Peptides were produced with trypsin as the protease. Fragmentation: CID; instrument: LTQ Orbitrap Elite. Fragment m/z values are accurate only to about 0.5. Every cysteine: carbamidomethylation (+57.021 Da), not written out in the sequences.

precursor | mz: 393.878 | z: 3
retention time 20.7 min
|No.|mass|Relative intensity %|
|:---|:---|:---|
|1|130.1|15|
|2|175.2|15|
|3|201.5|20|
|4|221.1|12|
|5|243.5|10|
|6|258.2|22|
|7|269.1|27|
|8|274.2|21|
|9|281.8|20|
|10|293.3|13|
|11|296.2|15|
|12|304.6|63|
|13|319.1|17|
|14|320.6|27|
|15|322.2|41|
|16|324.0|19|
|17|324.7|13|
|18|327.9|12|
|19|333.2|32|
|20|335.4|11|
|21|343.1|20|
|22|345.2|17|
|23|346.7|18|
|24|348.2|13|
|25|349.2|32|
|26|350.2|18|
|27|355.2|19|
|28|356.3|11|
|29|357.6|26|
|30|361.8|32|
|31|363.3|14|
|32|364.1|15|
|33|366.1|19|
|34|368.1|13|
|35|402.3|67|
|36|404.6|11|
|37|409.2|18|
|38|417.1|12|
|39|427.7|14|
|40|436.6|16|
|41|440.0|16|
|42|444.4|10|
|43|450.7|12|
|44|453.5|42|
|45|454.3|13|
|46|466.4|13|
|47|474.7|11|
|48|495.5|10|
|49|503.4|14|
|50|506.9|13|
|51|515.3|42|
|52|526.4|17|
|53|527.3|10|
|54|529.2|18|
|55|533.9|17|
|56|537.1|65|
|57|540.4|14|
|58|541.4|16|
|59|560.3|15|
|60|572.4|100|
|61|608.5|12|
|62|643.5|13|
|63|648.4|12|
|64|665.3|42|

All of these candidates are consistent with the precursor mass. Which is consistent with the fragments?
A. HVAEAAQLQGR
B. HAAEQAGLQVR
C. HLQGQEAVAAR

Pick B, HAAEQAGLQVR. Matched fragment ions of the b and y series: 4 for A, 19 for B and 4 for C.

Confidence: near certain, 99%
Labelled peaks: 572.4: y5, 402.3: y3, 537.1: b5, 304.6: b6 2+, 515.3: y4, 665.3: b7, 322.2: y6 2+, 333.2: b7 2+, 274.2: y2, 409.2: b4, 175.2: y1, 503.4: b10 2+